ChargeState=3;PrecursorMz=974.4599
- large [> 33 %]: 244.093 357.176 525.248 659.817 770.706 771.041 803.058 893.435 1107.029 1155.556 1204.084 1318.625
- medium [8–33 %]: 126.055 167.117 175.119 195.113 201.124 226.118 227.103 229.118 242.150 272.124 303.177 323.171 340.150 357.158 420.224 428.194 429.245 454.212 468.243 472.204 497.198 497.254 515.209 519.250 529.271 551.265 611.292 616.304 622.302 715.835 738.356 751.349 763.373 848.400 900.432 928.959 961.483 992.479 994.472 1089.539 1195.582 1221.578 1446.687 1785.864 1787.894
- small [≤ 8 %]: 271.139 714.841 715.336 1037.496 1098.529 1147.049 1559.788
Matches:
1. (+43.01)-DLQDPPPQMAPEIQPPSHHFSPEQR | very high
Modified residues: carbamylation on the N-terminus; Formula: C127H189N37O41S; Calculated monoisotopic mass: 2920.3562 Da; Mass error: +0.6 ppm; Matched intensity: 70%; Bond coverage: 17 of 24; Residues whose order the peaks leave open: D1-L2, Q3-D4, P7-Q8, P11-I13, P16-S17, P22-E23
Identified fragments: {"175.12": "y1", "303.18": "y2", "529.27": "y4", "616.30": "y5", "763.37": "y6", "900.43": "y7", "1037.50": "y8", "519.25": "y8^2", "1221.58": "y10", "611.29": "y10^2", "1318.63": "y11", "659.82": "y11^2", "1446.69": "y12", "1785.86": "y15", "893.44": "y15^2", "928.96": "y16^2", "994.47": "y17^2", "1107.03": "y19^2", "1155.56": "y20^2", "1204.08": "y21^2", "272.12": "b2", "515.21": "b4", "714.84": "y12-H2O^2", "715.34": "y12-NH3^2", "1147.05": "y20-NH3^2", "497.20": "b4-H2O", "167.12": "internal PP-CO", "195.11": "internal PP", "226.12": "internal PQ", "227.10": "internal PE", "242.15": "internal LQ", "244.09": "internal QD", "323.17": "internal PPQ", "357.16": "internal PQM", "357.18": "internal LQD", "420.22": "internal PPPQ", "428.19": "internal PQMA", "454.21": "internal PPQM", "468.24": "internal PEIQ", "525.25": "internal PPQMA", "551.27": "internal PPPQM", "622.30": "internal PPPQMA", "715.84": "y12-NH3^2 iso1"}

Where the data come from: The sample material stems from Homo sapiens. Conditions of this sample: clinical group: histologically normal; time: adult; material: monocytes; extract: basic reversed-phase peptide fractionation; method: basic reversed-phase fractionation, LTQ Orbitrap Elite; fraction: 04. The sample was digested using trypsin. The method of fragmentation was HCD.